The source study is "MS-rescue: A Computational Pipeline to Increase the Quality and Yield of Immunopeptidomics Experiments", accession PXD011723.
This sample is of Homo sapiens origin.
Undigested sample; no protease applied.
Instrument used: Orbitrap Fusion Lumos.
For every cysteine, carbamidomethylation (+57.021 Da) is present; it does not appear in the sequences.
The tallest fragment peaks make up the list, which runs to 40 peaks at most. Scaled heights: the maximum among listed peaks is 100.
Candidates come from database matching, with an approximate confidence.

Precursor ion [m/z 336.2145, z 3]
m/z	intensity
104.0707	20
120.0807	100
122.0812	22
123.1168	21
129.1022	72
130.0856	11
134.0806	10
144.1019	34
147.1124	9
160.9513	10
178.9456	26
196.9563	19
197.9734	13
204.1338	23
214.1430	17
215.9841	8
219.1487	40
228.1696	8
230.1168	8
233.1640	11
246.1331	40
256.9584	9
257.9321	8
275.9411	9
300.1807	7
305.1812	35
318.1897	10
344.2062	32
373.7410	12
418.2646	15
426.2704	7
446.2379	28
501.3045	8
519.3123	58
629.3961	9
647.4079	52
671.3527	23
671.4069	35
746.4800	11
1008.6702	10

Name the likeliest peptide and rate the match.
IFVKTLTGK, probability 99%

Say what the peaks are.
imm F: 120.0807
y1-H2O: 129.1022
y1-NH3: 130.0856
y1: 147.1124
y2: 204.1338
a2: 233.1640
y3: 305.1812
y7²⁺: 373.7410
y4: 418.2646
y5-H2O: 501.3045
y5: 519.3123
y6-H2O: 629.3961
y6: 647.4079
y7: 746.4800

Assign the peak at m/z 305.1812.
m/z 305.1812 is identified as y3, representing the last 3 residues (TGK), charge 1+.

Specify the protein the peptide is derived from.
Ubiquitin-ribosomal protein eL40 fusion protein (UBA52, P62987), residues 3 to 11 (other genes whose proteins hold it: 3).